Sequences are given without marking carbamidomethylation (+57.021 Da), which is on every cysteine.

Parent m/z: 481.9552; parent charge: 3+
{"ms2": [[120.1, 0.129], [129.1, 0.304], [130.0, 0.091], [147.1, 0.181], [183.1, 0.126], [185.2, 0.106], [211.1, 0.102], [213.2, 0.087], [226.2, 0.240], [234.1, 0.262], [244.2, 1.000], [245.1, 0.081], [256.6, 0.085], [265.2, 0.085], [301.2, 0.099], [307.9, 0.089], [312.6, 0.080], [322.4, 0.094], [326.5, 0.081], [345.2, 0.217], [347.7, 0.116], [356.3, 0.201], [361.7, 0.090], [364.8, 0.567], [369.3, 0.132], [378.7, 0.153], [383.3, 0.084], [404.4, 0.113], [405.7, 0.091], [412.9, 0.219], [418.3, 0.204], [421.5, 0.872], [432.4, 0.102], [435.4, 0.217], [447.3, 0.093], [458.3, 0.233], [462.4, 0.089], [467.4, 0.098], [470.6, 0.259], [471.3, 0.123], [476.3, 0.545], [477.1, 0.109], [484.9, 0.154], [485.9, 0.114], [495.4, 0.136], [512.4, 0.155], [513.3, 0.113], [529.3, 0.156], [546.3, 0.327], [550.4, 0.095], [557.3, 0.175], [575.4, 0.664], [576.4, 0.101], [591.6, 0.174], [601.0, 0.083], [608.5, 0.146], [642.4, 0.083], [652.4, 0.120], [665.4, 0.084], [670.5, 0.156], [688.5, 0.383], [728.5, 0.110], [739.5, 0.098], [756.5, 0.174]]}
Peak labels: {"imm. F": 120.1, "y1-18": 129.1, "y1": 147.1, "y2-18": 226.2, "a2": 234.1, "y2": 244.2, "b5^2": 322.4, "y3": 345.2, "b6^2": 378.7, "b3": 418.3, "b7^2": 435.4, "y4": 476.3, "y4 13C": 477.1, "b8^2": 484.9, "b4-17": 529.3, "b4": 546.3, "b9^2": 550.4, "y5": 575.4, "y5 13C": 576.4, "b10^2": 601.0, "y11^2": 665.4, "y6": 688.5, "b6": 756.5}
Putative IDs:
- NFRKPLIVMTPK 99%
Mods: none; Molecular formula: C67H114N18O15S; Monoisotopic mass: 1442.8432 Da; Precursor mass error: +0.4 ppm; Intensity explained: 49%; Backbone bonds with an ion: 10 of 11; Order taken from the database: F2-R3

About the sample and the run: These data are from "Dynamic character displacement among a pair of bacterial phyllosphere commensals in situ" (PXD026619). Species listed for the study: Rhizobium sp. Leaf68 and Sphingomonas sp. Leaf257. The protease here was trypsin. Instrument: Orbitrap Fusion, HCD. Expect fragment mass errors of up to 0.5 m/z.